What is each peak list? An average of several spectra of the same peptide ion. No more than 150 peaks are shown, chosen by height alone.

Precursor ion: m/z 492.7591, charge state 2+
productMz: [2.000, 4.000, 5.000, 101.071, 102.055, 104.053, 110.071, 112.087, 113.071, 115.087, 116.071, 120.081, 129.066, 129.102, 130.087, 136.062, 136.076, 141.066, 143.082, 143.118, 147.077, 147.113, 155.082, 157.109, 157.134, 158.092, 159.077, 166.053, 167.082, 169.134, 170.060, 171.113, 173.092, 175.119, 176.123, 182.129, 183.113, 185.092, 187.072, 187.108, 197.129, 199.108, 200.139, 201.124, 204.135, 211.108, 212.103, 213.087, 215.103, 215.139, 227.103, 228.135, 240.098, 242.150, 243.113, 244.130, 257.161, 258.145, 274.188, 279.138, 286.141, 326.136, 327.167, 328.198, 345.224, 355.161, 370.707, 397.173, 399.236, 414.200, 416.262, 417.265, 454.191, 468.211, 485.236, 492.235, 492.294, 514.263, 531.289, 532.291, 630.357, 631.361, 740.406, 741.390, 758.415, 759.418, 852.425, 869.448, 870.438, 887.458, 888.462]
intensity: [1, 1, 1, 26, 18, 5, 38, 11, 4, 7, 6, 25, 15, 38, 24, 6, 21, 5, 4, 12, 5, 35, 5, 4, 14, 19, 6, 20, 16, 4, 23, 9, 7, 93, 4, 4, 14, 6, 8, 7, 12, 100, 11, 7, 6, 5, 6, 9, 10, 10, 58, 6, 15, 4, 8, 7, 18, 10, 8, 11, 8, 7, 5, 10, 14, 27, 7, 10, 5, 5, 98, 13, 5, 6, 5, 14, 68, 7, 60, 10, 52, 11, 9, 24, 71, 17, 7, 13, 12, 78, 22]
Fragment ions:
y1 175.119
y2 274.188
y3 345.224
y4 416.262
y5 531.289
y6 630.357
y7 758.415
y8 887.458
b2 227.103
b3 355.161
y1-H2O 157.109
y1-NH3 158.092
y2-NH3 257.161
y3-NH3 328.198
y4-NH3 399.236
y5-NH3 514.263
y7-H2O 740.406
y7-NH3 741.390
y7-H2O++ 370.707
y8-H2O 869.448
y8-NH3 870.438
a2 199.108
a3 327.167
AA-CO internal 115.087
AA internal 143.082
AV-CO internal 143.118
DA-CO internal 159.077
AV internal 171.113
DA internal 187.072
VD-CO internal 187.108
QV-CO internal 200.139
VD internal 215.103
QV internal 228.135
AAV internal 242.150
VDA internal 286.141
QVDA internal 414.200
immonium Q 101.071
immonium E 102.055
immonium R-NH3 112.087
y1 M+1 176.123
y4 M+1 417.265
y5 M+1 532.291
y6 M+1 631.361
y7 M+1 759.418
y8 M+1 888.462
ID: PEQVDAAVR (secure)
Modified residues: none | Theoretical neutral mass: 983.5036 Da | Share of listed intensity explained: 64% | Source protein: Protein YhgF (yhgF, P46837) | Location: 18-26 | Residues whose order the peaks leave open: none

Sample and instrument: Organism: Escherichia coli. The data were collected using HCD fragmentation.